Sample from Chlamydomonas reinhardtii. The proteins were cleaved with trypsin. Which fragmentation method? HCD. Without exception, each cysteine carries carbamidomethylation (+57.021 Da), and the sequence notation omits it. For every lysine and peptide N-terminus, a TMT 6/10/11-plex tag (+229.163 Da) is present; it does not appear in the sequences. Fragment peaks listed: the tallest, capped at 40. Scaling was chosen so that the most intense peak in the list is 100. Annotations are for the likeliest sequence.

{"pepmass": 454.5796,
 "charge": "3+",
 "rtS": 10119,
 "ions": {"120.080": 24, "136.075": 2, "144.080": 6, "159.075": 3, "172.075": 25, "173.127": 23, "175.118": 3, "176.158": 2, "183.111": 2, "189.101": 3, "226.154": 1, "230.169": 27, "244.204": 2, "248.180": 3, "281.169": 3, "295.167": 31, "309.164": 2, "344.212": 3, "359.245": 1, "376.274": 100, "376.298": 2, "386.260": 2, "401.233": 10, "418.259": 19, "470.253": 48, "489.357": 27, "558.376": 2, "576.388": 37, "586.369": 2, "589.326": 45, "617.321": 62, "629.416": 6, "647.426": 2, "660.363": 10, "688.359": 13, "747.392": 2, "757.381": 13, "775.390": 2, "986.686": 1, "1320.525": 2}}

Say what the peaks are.
376.274: y1 | 489.357: y2 | 576.388: y3 | 647.426: y4 | 344.212: b2 | 401.233: b3 | 359.245: y1-NH3 | 558.376: y3-H2O | 629.416: y4-H2O | 470.253: b4-H3PO4 | 617.321: b5-H3PO4 | 688.359: b6-H3PO4 | 775.390: b7-H3PO4 | 159.075: internal AS | 120.080: immonium F | 230.169: whole tag

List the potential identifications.
- GGGS(+79.97)FASLK, near certain

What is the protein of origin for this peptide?
PAS domain-containing protein (CHLRE_08g362050v5, A0A2K3DGK9), residues 2844 to 2852.

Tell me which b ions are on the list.
b2 and b3.

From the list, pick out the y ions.
y1, y2, y3 and y4.

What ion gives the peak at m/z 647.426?
m/z 647.426: y4, the last 4 residues (ASLK), charge 1+.